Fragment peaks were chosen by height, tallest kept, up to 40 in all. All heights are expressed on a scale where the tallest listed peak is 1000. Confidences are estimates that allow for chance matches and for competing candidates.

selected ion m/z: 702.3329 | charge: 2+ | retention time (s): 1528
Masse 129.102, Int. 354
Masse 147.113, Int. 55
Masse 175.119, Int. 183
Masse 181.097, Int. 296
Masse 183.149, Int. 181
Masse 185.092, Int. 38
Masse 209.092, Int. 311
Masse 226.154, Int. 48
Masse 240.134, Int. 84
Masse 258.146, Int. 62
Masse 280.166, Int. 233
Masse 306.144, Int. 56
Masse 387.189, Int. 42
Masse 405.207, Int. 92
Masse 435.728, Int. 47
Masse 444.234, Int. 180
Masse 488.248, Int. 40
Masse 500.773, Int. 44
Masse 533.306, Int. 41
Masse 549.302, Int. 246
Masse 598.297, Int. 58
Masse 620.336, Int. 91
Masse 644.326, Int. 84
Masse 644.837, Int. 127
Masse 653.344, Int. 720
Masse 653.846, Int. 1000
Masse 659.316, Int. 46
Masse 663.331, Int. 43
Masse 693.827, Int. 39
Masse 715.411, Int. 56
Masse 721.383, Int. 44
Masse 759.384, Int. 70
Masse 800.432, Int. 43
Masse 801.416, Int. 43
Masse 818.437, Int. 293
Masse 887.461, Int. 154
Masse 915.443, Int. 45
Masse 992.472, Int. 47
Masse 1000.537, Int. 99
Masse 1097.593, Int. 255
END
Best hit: (-17.03)-QPPIS(+79.97)PTSKTER
Probability: 0.99
Other candidates: n/a
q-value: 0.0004 | Source protein: Ankyrin-2 (Ank2, Q8C8R3) | Position in protein: 1932-1943 | Species: Mus musculus
What each peak is:
ion	m/z
precursor-H3PO4++ isotope	653.846
precursor-H3PO4++	653.344
b2	209.092
a2	181.097
y7	818.437
y10-H3PO4	1097.593
y10-H3PO4++	549.302
y1	175.119
y8-H3PO4++	444.234
y8-H3PO4	887.461
y9-H3PO4	1000.537
y3	405.207
y5	620.336
internal-PTSKTE	644.326
b3	306.144
y6	721.383
y9-H3PO4++	500.773
y7-H2O	800.432
y7-NH3	801.416
y4	533.306
b5-H3PO4	488.248

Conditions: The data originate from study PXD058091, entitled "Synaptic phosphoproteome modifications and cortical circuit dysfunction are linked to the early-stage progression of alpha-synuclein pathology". The sample comes from Mus musculus. Sample details: strain: C57; material: sensorimotor cortex homogenate; treatment: alpha-synuclein preformed fibrils; time: 3 months post-injection; extract: phosphopeptide enrichment (PolyMAC). Proteolysis was carried out with trypsin. Spectra were acquired by HCD fragmentation; the instrument was Orbitrap Fusion Lumos.